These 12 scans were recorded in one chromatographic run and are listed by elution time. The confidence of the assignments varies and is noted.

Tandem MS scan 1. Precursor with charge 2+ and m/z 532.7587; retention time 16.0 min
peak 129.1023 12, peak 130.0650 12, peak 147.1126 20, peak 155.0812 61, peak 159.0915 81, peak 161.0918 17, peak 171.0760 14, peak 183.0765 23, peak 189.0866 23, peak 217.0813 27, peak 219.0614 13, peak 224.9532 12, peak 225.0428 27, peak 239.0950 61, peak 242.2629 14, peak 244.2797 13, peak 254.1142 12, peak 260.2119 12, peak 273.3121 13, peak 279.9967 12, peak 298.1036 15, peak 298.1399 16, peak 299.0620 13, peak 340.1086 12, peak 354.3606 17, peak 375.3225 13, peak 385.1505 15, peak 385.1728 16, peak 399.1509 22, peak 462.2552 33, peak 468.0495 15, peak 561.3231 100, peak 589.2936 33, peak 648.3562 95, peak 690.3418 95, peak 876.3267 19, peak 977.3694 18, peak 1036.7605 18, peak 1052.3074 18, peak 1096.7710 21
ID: EADTSVDTVK
How sure: fairly high
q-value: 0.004
Source protein: Chain length-determining protein (THSYN_21220, A0A2K8UC81)
Residues: 431-440
Ions assigned:
m/z 129.1023: y1-H2O
m/z 147.1126: y1
m/z 183.0765: b2-H2O
m/z 298.1036: b3-H2O
m/z 399.1509: b4-H2O
m/z 462.2552: y4
m/z 561.3231: y5
m/z 648.3562: y6

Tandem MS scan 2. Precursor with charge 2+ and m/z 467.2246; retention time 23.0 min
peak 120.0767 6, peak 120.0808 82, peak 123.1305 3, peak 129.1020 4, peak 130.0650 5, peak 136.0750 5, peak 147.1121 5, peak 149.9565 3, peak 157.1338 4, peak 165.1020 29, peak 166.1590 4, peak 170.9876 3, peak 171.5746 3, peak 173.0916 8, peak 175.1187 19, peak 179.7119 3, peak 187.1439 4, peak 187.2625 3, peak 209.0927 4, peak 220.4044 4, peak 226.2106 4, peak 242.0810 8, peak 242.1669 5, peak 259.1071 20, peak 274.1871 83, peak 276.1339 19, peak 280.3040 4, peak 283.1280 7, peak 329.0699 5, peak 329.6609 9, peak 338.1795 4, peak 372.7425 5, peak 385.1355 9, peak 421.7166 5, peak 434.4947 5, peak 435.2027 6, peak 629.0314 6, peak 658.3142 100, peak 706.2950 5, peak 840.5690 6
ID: FQPGDDVR
How sure: low
Ions assigned:
m/z 120.0808: imm. F
m/z 175.1187: y1
m/z 259.1071: b2-NH3
m/z 274.1871: y2
m/z 276.1339: b2
m/z 329.6609: y6²⁺
m/z 385.1355: internal PGDD
m/z 658.3142: y6

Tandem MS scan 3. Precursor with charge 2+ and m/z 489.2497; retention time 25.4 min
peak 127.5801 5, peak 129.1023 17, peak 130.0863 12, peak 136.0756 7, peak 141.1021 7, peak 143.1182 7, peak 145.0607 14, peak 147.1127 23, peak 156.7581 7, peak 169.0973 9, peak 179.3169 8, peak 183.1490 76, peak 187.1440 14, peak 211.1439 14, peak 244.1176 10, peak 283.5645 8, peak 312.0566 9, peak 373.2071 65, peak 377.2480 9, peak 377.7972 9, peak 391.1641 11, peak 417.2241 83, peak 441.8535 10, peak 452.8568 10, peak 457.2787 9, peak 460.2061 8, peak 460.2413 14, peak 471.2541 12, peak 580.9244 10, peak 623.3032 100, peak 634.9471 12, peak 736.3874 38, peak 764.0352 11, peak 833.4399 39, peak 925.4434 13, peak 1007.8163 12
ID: no peptide assigned

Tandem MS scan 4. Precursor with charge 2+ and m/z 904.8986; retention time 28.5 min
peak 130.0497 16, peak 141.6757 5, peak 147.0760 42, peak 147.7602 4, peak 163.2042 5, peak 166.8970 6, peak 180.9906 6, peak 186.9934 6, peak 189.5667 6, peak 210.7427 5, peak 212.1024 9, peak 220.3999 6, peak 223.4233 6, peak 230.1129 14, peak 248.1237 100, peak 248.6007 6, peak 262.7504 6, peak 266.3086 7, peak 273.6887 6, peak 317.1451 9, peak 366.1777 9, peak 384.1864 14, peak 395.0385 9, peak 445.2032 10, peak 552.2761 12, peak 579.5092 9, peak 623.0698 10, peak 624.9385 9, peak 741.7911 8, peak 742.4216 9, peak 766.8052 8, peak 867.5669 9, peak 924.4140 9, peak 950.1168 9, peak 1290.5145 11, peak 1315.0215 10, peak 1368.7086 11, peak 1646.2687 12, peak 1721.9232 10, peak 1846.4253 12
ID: unknown

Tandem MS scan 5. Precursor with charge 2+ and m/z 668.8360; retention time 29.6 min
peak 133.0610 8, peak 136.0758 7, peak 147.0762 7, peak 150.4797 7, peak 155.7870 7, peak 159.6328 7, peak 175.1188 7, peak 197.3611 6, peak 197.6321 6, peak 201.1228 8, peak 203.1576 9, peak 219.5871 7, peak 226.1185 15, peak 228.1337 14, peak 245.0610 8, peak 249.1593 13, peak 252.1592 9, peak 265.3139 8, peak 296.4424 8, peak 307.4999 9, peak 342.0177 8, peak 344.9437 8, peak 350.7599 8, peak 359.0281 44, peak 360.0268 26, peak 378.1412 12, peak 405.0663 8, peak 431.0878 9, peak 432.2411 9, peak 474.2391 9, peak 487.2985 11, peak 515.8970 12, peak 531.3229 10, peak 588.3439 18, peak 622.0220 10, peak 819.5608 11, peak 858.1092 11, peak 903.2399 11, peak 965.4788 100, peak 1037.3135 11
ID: unknown

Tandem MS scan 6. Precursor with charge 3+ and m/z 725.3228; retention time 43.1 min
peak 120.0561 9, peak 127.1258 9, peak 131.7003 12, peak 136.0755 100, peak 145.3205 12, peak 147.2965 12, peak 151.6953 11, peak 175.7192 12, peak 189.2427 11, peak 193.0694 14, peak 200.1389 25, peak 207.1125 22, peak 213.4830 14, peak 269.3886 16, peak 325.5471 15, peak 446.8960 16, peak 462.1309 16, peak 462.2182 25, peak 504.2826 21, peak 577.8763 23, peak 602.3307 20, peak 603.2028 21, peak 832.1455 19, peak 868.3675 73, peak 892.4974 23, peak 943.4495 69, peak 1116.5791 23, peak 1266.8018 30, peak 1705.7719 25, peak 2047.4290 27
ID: EDQRLTEAYEAGYADGEEK
How sure: low
Ions assigned:
m/z 136.0755: imm. Y
m/z 462.2182: y4
m/z 868.3675: y8
m/z 943.4495: b8

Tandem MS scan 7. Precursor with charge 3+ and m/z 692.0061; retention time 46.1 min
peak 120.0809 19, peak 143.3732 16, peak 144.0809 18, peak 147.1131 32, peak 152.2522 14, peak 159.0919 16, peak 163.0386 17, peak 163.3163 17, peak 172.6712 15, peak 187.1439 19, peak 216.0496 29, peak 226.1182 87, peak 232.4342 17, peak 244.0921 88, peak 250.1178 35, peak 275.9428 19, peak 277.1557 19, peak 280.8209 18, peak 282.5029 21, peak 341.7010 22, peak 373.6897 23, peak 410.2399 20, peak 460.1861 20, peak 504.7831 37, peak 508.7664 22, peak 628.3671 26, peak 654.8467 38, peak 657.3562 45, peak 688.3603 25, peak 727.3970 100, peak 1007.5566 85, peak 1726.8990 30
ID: unknown

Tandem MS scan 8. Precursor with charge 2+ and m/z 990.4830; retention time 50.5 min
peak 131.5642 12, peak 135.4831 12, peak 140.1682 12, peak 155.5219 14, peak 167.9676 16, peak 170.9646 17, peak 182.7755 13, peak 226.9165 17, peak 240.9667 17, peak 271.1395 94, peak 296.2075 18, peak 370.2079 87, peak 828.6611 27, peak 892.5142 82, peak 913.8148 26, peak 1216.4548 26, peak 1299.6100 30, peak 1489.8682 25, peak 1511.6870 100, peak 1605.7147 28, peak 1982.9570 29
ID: AAQVVPDPDAEPTGADEGIK
How sure: low
Ions assigned:
m/z 271.1395: b3
m/z 370.2079: b4
m/z 1299.6100: y13
m/z 1511.6870: y15

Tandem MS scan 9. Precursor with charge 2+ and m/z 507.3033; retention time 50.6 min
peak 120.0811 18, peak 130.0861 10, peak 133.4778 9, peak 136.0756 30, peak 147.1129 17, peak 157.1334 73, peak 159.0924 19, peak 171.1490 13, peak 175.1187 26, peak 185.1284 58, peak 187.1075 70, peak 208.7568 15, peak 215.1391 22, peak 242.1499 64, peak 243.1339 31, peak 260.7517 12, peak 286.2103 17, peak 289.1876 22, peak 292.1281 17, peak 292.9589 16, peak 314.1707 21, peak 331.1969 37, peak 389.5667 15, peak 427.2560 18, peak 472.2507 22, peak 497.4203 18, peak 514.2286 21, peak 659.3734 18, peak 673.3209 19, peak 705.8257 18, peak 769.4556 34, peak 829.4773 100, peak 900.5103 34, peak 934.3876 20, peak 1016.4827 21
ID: LAGLDAAIAAK
How sure: fairly high
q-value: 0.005
Source protein: Response regulatory domain-containing protein (THSYN_28460, A0A2K8UHA6)
Residues: 288-298
Ions assigned:
m/z 130.0861: y1-NH3
m/z 147.1129: y1
m/z 157.1334: a2
m/z 185.1284: b2
m/z 242.1499: b3
m/z 289.1876: y3
m/z 659.3734: y7
m/z 829.4773: y9
m/z 900.5103: y10

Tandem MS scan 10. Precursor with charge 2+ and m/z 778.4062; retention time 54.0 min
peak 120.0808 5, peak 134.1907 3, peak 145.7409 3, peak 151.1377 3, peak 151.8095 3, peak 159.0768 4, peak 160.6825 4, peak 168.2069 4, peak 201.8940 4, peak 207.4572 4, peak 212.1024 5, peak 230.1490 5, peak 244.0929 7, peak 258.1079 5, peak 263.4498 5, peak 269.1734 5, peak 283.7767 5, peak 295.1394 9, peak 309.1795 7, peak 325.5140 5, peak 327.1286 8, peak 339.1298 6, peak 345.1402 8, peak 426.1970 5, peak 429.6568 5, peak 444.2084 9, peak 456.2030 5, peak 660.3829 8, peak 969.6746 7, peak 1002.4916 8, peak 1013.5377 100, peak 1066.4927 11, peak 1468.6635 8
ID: DATGVVPVQANEISR
How sure: low
Ions assigned:
m/z 159.0768: a2
m/z 244.0929: internal NE
m/z 327.1286: b4-H2O
m/z 345.1402: b4
m/z 426.1970: b5-H2O
m/z 444.2084: b5
m/z 1013.5377: y9

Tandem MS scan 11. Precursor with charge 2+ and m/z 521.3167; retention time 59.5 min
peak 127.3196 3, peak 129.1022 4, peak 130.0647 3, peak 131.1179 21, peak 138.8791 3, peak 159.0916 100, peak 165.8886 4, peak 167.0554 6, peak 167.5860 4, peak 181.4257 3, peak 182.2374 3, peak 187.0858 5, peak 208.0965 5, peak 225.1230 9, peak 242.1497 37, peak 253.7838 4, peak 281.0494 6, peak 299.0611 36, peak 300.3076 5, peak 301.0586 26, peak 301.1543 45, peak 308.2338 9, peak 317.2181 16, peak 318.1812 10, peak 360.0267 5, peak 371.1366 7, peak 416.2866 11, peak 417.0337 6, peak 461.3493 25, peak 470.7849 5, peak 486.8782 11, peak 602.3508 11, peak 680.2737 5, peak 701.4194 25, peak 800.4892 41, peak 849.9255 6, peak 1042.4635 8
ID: LQVVADVLGK
How sure: fairly high
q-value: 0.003
Source protein: DUF155 domain-containing protein (THSYN_07355, A0A2K8U5C1)
Residues: 122-131
Ions assigned:
m/z 129.1022: y1-H2O
m/z 225.1230: b2-NH3
m/z 242.1497: b2
m/z 317.2181: y3
m/z 416.2866: y4
m/z 602.3508: y6
m/z 701.4194: y7
m/z 800.4892: y8

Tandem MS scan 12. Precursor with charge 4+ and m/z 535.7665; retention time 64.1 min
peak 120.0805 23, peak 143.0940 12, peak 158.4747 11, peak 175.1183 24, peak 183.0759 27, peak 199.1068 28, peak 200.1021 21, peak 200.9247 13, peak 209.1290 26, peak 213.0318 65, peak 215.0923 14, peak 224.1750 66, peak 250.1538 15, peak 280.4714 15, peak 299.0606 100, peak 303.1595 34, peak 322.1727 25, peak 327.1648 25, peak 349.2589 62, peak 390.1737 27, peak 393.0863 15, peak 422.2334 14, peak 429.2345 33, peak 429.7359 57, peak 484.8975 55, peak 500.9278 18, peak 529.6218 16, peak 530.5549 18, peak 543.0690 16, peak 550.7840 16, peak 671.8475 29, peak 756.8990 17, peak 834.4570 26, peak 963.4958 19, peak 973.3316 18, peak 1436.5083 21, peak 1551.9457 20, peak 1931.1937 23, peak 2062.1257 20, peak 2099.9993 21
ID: AQDPESGLIEHEYLHVFR
How sure: fairly high
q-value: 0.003
Source protein: Isopentenyl-diphosphate Delta-isomerase (idi, A0A2K8UIH9)
Residues: 123-140
Ions assigned:
m/z 120.0805: imm. F
m/z 175.1183: y1
m/z 183.0759: b2-NH3
m/z 200.1021: b2
m/z 550.7840: y8²⁺
m/z 671.8475: y10²⁺
m/z 756.8990: y12²⁺
m/z 834.4570: y6
m/z 963.4958: y7

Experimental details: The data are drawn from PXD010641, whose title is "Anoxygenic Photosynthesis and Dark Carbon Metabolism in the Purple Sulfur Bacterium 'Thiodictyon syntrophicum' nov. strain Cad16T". Material from Candidatus Thiodictyon syntrophicum str. Cad16 was analysed. Experimental condition: strain: Cad16T; genome: GCA_002813775.1; material: cells from in situ dialysis bag culture; medium: autotrophic Pfennig's medium II; setting: Lake Cadagno chemocline, in situ. Peptides were generated by digestion with trypsin. Instrument: Q Exactive, HCD.